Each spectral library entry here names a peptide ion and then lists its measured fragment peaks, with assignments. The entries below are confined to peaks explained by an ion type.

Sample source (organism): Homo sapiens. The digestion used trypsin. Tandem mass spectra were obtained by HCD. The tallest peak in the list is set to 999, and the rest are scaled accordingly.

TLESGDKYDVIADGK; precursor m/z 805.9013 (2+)
[
129.103/263 y1-H2O+
130.087/76 y1-NH3+
147.113/153 y1+
186.124/107 y2-H2O+
187.144/999 a2+
204.135/862 y2+
215.139/553 b2+
319.161/388 y3+
344.181/142 b3+
372.189/47 y4-H2O+
390.198/465 y4+
503.283/195 y5+
602.355/161 y6+
603.264/63 b6+
634.313/301 y12++
689.828/147 y13-H2O++
698.834/388 y13++
717.379/111 y7+
755.376/128 y14++
796.895/212 precursor-H2O++
880.444/191 y8+
1008.529/118 y9+
1009.445/162 b9+
1108.520/178 b10+
1123.563/65 y10+
1180.579/130 y11+
1221.600/112 b11+
1267.619/236 y12+
1378.648/57 y13-H2O+
1396.662/232 y13+
1407.677/166 b13+
]
Match probability: 99%

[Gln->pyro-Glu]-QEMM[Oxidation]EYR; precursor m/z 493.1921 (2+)
[
104.054/999 imm. M
158.093/78 y1-NH3+
175.119/542 y1+
213.087/133 a2+
241.082/160 b2+
277.085/89 int. M[Oxidation]E
279.083/72 int. MM[Oxidation]
321.157/78 y2-NH3+
338.183/879 y2+
341.155/352 y5-CH4SO++
344.128/76 a3+
372.122/418 b3+
373.158/204 y5++
449.215/207 y3-H2O+
461.192/578 precursor-CH4SO++
467.226/853 y3+
519.157/95 b4+
550.263/447 y4-CH4SO+
596.251/92 y4-H2O+
614.261/649 y4+
681.304/273 y5-CH4SO+
745.301/165 y5+
]
Match probability: 99%

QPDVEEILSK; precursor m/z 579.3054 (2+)
[
101.072/231 a1+
102.056/197 imm. E
129.103/925 y1-H2O+
130.087/396 y1-NH3+
147.113/805 y1+
209.091/350 b2-NH3+
234.145/529 y2+
324.118/214 b3-NH3+
347.230/258 y3+
570.304/999 precursor-H2O++
589.356/182 y5+
718.398/515 y6+
906.459/188 b8-H2O+
932.496/253 y8+
]
Match probability: 99%

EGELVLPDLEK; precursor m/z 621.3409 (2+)
[
102.056/247 a1+
129.103/216 y1-H2O+
147.113/264 y1+
187.072/180 b2+
298.104/295 b3-H2O+
316.115/291 b3+
411.189/359 b4-H2O+
601.318/876 y5+
714.403/999 y6+
813.474/498 y7+
926.565/230 y8+
]
Match probability: 90%

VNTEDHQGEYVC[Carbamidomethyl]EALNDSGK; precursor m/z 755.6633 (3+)
[
129.103/102 y1-H2O+
133.043/239 imm. C(cam)
136.076/585 imm. Y
147.113/109 y1+
204.135/131 y2+
214.119/250 b2+
291.166/243 y3+
406.195/107 y4+
488.211/100 y9-H2O++
497.218/153 y9++
505.713/124 b9++
520.235/356 y5+
578.734/110 b10-NH3++
587.244/120 b10++
633.319/370 y6+
696.282/105 b6+
704.361/529 y7+
833.402/498 y8+
976.398/155 y9-NH3+
993.428/999 y9+
1010.411/556 b9+
1026.423/212 y18++
1092.489/149 y10+
1173.481/529 b10+
1272.543/265 b11+
]
Match probability: 99%

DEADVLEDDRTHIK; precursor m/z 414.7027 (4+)
[
102.056/246 imm. E
110.072/238 imm. H
129.103/507 y1-H2O+
130.087/354 y1-NH3+
147.113/618 y1+
217.082/764 a2+
245.077/785 b2+
316.114/206 b3+
385.219/346 y6++
431.142/605 b4+
442.734/320 y7++
498.249/325 y8-H2O++
507.255/999 y8++
563.798/577 y9++
]
Match probability: 99%